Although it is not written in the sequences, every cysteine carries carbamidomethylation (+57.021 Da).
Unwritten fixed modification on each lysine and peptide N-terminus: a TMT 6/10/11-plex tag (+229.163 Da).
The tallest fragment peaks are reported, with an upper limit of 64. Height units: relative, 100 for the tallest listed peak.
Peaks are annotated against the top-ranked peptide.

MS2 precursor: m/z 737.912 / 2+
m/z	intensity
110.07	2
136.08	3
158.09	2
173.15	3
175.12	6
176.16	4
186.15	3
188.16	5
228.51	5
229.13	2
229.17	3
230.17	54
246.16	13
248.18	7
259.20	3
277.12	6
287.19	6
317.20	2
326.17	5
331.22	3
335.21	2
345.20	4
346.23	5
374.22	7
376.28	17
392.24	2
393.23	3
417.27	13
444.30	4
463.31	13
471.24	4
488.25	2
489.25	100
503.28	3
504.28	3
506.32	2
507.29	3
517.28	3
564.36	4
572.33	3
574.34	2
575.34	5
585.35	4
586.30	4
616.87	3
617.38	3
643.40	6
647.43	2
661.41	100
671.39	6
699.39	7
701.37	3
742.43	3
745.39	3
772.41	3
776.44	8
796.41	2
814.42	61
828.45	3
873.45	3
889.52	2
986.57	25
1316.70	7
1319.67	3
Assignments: [(376.28, "y1"), (463.31, "y2"), (564.36, "y3"), (661.41, "y4"), (776.44, "y5"), (889.52, "y6"), (986.57, "y7"), (287.19, "b1"), (374.22, "b2"), (489.25, "b3"), (586.30, "b4"), (699.39, "b5"), (814.42, "b6"), (643.40, "y4-H2O"), (471.24, "b3-H2O"), (796.41, "b6-H2O"), (259.20, "a1"), (346.23, "a2"), (671.39, "a5"), (326.17, "internal DPL"), (230.17, "cleaved tag")]
Ranking:
1. GSDPLDPTSK (prob. 0.99)
PTMs: only the fixed ones
Molecular formula: C58[13C]8H109N13[15N]2O22
Share of listed intensity explained: 73%
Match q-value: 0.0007
Taxon: Saccharomyces cerevisiae
Termini: one end was not made by the enzyme

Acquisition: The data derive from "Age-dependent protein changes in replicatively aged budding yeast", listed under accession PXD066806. Material from Saccharomyces cerevisiae was analysed. The study asks which nuclear proteins change in abundance in the earliest stages of replicative aging in budding yeast. Nuclei from young daughter cells (about 0-2 generations) and moderately aged mother cells (about 6-7 generations) from mini-chemostat aging devices were compared by TMT proteomics, with 5 biological replicates per group multiplexed together. The sample: strain: BY4743 (diploid); material: isolated nuclei. The protease here was trypsin. The spectra were recorded on Q Exactive.